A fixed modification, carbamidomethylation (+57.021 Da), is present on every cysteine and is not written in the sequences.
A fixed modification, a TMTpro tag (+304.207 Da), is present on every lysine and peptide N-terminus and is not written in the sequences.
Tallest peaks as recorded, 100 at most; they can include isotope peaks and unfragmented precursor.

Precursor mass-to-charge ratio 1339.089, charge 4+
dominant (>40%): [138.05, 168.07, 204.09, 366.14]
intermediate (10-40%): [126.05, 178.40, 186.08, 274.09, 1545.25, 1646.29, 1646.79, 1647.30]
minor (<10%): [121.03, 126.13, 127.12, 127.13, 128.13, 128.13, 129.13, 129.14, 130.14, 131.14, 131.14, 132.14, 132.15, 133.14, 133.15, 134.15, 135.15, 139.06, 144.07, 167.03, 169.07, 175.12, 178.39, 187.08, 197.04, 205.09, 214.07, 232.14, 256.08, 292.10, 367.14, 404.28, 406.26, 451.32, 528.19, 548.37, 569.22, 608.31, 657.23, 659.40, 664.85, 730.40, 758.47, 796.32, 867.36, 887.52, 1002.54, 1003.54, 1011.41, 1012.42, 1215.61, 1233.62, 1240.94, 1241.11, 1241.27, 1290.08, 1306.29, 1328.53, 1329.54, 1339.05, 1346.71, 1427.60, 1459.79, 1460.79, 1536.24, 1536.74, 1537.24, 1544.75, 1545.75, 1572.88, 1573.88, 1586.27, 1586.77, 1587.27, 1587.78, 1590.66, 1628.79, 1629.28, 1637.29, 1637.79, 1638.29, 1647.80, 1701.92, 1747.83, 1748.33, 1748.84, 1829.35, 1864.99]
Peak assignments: 175.12 y(1) +R | 232.14 y(2) +G | 796.32 y(7) | 867.36 y(8) +A | 1011.41 y(10) +GS | 406.26 b(1) +T | 659.40 b(4) +GPV | 758.47 b(5) +V | 887.52 b(6) +E | 1002.54 b(7) +D | 1233.62 b(10) +SGS | 1346.71 b(11) +L | 1459.79 b(12) +L | 1572.88 b(13) +L | 1701.92 b(14) +E | 1864.99 b(15) +Y | 1215.61 b(10)-H2O | 138.05 HexNAc fragment oxonium | 144.07 HexNAc fragment oxonium | 168.07 HexNAc-2H2O oxonium | 186.08 HexNAc-H2O oxonium | 204.09 HexNAc oxonium | 366.14 HexHexNAc oxonium | 528.19 Hex2HexNAc oxonium | 1544.75 Y0(2+) | 1646.29 Y1(2+) | 1747.83 Y2(2+) | 126.13 reporter | 127.12 reporter | 127.13 reporter | 128.13 reporter | 128.13 reporter | 129.13 reporter | 129.14 reporter | 130.14 reporter | 131.14 reporter | 131.14 reporter | 132.14 reporter | 132.15 reporter | 133.14 reporter | 133.15 reporter | 134.15 reporter | 135.15 reporter | 139.06 HexNAc fragment oxonium 13C | 169.07 HexNAc-2H2O oxonium 13C | 187.08 HexNAc-H2O oxonium 13C | 205.09 HexNAc oxonium 13C | 367.14 HexHexNAc oxonium 13C | 1003.54 b(7) 13C | 1012.42 y(10) 13C | 1460.79 b(12) 13C | 1545.25 Y0(2+) 13C | 1545.75 Y0(2+) 13C2 | 1573.88 b(13) 13C | 1646.79 Y1(2+) 13C | 1647.30 Y1(2+) 13C2 | 1647.80 Y1(2+) 13C3 | 1748.33 Y2(2+) 13C | 1748.84 Y2(2+) 13C2
Top candidate: TGPVVEDSGSLLLEYVNGSACTTSDGR carrying about 2264 Da of N-glycan of unsettled composition, taking the precursor as the M+1 isotope peak
Estimated confidence: 90%

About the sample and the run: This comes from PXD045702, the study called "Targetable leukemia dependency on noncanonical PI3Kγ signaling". In terms of species, the sample is from Homo sapiens. Recorded for this sample: extract: phosphopeptide enrichment (Fe-NTA). The peptides result from digestion with trypsin. The instrument was Orbitrap Fusion Lumos, and the fragmentation method was HCD.